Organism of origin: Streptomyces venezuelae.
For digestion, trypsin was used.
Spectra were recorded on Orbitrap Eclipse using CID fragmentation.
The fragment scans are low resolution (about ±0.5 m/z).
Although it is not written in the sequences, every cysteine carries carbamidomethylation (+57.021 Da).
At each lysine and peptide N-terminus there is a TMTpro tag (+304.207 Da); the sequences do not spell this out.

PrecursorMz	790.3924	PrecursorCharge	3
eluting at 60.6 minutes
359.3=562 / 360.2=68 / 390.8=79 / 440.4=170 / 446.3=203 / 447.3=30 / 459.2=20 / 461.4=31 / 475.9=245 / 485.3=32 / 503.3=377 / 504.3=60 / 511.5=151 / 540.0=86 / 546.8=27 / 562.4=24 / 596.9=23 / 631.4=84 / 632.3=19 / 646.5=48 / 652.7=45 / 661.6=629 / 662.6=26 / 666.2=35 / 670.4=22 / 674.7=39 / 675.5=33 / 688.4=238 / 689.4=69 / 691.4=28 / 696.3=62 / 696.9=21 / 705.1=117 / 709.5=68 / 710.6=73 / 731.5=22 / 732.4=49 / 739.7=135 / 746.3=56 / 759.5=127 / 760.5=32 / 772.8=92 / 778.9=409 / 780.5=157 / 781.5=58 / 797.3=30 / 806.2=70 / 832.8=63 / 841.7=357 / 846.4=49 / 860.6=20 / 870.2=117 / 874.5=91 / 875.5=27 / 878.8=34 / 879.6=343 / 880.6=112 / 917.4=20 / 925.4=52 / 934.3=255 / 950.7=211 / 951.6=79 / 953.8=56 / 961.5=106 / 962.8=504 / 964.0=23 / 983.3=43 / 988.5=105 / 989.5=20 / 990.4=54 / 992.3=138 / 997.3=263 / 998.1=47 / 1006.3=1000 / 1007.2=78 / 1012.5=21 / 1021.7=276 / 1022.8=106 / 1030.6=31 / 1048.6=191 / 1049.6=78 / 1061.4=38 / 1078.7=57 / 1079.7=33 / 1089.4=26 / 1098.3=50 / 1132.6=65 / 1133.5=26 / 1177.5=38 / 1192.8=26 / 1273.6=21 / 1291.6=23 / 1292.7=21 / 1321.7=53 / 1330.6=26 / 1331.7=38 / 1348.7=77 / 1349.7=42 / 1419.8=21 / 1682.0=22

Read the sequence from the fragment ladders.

With a charge of 3+, the precursor at m/z 790.3924 amounts to 2368.155 Da as a neutral molecule.

Starting from water plus a proton (19.018), the y series reads from the C-terminus:
y ion 359.3: +340.3 = a gap, not read here
y ion 446.3: +87.0 = S
y ion 503.3: +57.0 = G
y ion 631.4: +128.1 = Q
y ion 688.4: +57.0 = G
y ion 759.5: +71.1 = A
y ion 874.5: +115.0 = D
y ion 961.5: +87.0 = S
y ion 1048.6: +87.1 = S
y ion 1177.5: +128.9 = E
y ion 1291.6: +114.1 = N
y ion 1348.7: +57.1 = G
y ion 1419.8: +71.1 = A
What remains between the final y ion and the whole peptide (MH+)? 949.4 = a gap, not read here

b series, read from the N-terminus, beginning at a proton (1.007):
b ion 461.4: +460.4 = tentatively R, or G + V, after taking off the terminal +304.21, order unknown
b ion 562.4: +101.0 = T
b ion 709.5: +147.1 = F
b ion 780.5: +71.0 = A
b ion 879.6: +99.1 = V
b ion 950.7: +71.1 = A
b ion 1021.7: +71.0 = A
b ion 1078.7: +57.0 = G
b ion 1192.8: +114.1 = N
b ion 1321.7: +128.9 = E
b ion 1682.0: +360.3 = a gap, not read here

The steps fix (460.4 Da)TFAVAAGNESSDAGQGS(340.3 Da), where a mass stands for residues that they leave open.

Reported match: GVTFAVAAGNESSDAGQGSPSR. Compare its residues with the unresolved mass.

460.4: [TMTpro]-GV, 460.297 by calculation
340.3: PSR, 340.186 by calculation
Calculated mass 2368.158 Da; observed 2368.155 Da.

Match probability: 0.99
Assignments:
359.3  y3
360.2  y3 iso1
440.4  b6^2
446.3  y4
447.3  y4 iso1
461.4  b2
475.9  b7^2
485.3  y5-18
503.3  y5
504.3  y5 iso1
511.5  b8^2
540.0  b9^2
562.4  b3
631.4  y6
632.3  y6 iso1
646.5  y13^2
661.6  b11^2
670.4  y7-18
688.4  y7
689.4  y7 iso1
705.1  b12^2
709.5  b4
710.6  y15^2
739.7  b13-18^2
759.5  y8
760.5  y8 iso1
780.5  b5
781.5  b5 iso1
841.7  b15^2
870.2  b16^2
874.5  y9
875.5  y9 iso1
879.6  b6
880.6  b6 iso1
934.3  b17^2
950.7  b7
951.6  b7 iso1
961.5  y10
962.8  b18^2
997.3  b19-18^2
1006.3  b19^2
1021.7  b8
1022.8  b8 iso1
1048.6  y11
1049.6  y11 iso1
1078.7  b9
1079.7  b9 iso1
1177.5  y12
1192.8  b10
1273.6  y13-18
1291.6  y13
1292.7  y13 iso1
1321.7  b11
1330.6  y14-18
1331.7  y14-17
1348.7  y14
1349.7  y14 iso1
1419.8  y15
1682.0  b15